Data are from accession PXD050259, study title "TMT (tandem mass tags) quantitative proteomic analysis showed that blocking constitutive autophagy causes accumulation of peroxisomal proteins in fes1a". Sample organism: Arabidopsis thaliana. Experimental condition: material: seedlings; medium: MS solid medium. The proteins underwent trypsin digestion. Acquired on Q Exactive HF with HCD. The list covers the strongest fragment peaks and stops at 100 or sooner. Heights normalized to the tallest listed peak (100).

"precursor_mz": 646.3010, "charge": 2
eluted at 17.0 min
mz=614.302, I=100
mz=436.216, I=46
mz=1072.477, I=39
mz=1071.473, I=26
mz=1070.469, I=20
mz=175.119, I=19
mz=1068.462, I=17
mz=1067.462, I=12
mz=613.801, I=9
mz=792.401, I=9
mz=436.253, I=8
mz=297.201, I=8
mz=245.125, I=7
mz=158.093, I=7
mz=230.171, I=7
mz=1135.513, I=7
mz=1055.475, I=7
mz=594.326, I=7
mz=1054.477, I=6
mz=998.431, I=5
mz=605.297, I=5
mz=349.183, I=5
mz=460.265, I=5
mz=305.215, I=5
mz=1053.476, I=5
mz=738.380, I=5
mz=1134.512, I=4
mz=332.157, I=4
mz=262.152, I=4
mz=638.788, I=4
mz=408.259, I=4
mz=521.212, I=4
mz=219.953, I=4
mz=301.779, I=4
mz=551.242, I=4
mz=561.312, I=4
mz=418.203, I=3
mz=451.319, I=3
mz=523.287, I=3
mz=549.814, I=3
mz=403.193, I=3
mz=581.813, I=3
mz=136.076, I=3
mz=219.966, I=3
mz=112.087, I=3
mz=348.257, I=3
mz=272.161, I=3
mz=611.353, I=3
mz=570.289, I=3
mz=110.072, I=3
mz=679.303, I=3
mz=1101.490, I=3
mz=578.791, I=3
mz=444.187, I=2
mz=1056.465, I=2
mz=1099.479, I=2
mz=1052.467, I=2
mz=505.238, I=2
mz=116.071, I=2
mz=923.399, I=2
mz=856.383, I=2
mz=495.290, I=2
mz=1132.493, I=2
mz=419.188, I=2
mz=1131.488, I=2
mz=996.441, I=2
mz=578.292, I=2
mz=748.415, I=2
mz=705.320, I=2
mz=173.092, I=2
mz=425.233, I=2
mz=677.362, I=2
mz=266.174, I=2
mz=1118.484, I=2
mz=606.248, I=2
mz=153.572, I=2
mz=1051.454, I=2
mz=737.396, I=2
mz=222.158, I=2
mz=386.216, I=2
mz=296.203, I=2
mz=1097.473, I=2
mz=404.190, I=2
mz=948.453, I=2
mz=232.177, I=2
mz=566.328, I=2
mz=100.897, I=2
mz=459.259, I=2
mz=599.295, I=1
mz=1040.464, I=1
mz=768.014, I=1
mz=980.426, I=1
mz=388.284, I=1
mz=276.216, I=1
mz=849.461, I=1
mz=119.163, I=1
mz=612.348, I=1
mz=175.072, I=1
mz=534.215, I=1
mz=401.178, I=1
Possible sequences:
* [+304.2071]-MSAM[+15.9949]DSSSR	confident
Molecular formula: C43[13C]7H87N13[15N]2O20S2
Monoisotopic mass: 1290.5869 Da
Precursor mass error: +0.4 ppm
Bond coverage: 8 of 8
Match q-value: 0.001
Precursor neutral mass: 1290.587 Da
Fragment ions:
| m/z | ion |
|---|---|
| 112.087 | imm. R-NH3 |
| 158.093 | y1-NH3 |
| 175.119 | y1 |
| 245.125 | y2-NH3 |
| 262.152 | y2 |
| 305.215 | intact tag |
| 332.157 | y3-NH3 |
| 349.183 | y3 |
| 408.259 | a1 |
| 418.203 | y4-H2O |
| 419.188 | y4-NH3 |
| 436.216 | y4 |
| 436.253 | b1 |
| 495.290 | a2 |
| 523.287 | b2 |
| 534.215 | y5-NH3 |
| 551.242 | y5 |
| 566.328 | a3 |
| 594.326 | b3 |
| 614.302 | p-CH4SO++ |
| 677.362 | b4-CH4SO |
| 705.320 | y7-CH4SO |
| 856.383 | b5 |
| 1099.479 | b8-H2O |